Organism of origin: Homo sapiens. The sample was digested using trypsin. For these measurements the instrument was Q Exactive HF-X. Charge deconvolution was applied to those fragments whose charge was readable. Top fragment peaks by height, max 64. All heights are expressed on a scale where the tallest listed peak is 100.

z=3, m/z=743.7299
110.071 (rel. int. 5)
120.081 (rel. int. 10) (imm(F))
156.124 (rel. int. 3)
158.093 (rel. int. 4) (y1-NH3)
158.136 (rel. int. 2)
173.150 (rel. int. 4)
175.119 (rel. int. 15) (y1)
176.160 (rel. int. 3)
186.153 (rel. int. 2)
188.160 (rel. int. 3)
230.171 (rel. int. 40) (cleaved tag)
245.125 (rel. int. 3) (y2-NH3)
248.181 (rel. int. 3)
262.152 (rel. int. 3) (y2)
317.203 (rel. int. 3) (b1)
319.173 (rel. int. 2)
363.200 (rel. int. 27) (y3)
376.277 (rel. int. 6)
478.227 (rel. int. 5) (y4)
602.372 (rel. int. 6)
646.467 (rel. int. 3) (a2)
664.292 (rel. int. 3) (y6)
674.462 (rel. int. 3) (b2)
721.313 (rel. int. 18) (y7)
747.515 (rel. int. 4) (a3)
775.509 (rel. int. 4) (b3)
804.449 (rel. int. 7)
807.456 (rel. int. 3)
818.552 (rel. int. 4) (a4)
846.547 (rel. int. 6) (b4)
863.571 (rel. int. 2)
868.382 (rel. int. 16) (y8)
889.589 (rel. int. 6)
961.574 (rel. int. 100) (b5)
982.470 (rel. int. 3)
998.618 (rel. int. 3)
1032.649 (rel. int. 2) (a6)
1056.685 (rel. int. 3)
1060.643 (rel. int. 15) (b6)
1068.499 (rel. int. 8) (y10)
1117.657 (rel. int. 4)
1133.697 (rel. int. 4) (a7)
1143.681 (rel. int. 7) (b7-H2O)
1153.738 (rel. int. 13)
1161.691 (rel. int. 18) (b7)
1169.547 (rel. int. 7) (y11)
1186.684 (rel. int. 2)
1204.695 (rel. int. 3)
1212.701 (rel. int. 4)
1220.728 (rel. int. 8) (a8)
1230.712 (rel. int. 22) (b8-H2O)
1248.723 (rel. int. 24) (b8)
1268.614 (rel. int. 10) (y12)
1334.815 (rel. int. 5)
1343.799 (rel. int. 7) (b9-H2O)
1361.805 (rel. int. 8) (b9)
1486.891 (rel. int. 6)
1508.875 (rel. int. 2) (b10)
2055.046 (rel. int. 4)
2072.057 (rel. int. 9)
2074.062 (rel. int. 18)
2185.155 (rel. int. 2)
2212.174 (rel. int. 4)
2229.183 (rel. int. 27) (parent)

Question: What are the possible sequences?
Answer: {"(tmt)-SK(tmt)TADVTSLFGGEDTSR": "99%"}

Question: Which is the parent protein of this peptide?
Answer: Phosphatidylinositol 4-phosphate 3-kinase C2 domain-containing subunit alpha (PIK3C2A, O00443), residues 612 to 628.